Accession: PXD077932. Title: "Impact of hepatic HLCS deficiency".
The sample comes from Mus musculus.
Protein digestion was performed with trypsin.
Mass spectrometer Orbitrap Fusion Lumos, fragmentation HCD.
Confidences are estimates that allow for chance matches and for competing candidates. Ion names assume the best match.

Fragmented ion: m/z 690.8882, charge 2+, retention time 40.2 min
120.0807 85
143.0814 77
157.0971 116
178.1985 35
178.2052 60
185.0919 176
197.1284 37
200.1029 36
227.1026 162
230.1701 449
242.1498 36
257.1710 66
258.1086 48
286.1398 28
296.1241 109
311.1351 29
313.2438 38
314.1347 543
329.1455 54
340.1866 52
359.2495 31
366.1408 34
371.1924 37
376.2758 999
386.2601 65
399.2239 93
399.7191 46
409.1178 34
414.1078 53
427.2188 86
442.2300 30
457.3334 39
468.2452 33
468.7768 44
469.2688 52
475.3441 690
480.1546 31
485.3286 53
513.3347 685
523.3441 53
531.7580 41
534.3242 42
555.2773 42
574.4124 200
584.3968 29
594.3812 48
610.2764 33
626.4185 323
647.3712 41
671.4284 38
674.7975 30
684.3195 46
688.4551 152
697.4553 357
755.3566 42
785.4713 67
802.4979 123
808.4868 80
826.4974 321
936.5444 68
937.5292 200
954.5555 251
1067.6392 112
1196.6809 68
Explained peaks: 376.2758 y1+ | 513.3347 y2+ | 314.1347 b3+ | 230.1701 tag ion | 697.4553 y4+ | 626.4185 y3+ | 826.4974 y5+ | 954.5555 y6+ | 937.5292 y6-NH3+ | 185.0919 b2+ | 227.1026 internal PE | 157.0971 a2+ | 1067.6392 y7+ | 296.1241 b3-H2O+ | 399.2239 a4+ | 427.2188 b4+ | 808.4868 y5-H2O+ | 936.5444 y6-H2O+ | 1196.6809 y8+ | 329.1455 internal QEA | 340.1866 internal PEI | 469.2688 y6-NH3++ | 258.1086 internal QE | 684.3195 b6+ | 468.7768 y6-H2O++ | 755.3566 b7+ | 534.3242 y7++ | 555.2773 b5+ | 647.3712 y9++ | 371.1924 internal EIQ | 242.1498 internal IQ | 468.2452 internal PEIQ | 359.2495 y1-NH3+ | 442.2300 internal IQEA | 311.1351 internal QEA-H2O | 286.1398 a3+
Matches:
- SPEIQEALHK(tmt) (firm, 99%)
Modified residues: a TMT 6/10/11-plex tag on K10
Theoretical neutral mass: 1379.7612 Da
Mass error: +0.5 ppm
Cleavages seen: 9 of 9
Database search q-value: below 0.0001
From protein: Sterol 26-hydroxylase, mitochondrial (Cyp27a1, Q9DBG1)
Location: 356-365
Protein's organism: Mus musculus
Observed mass: 1379.762 Da
Residues the ladder does not order: none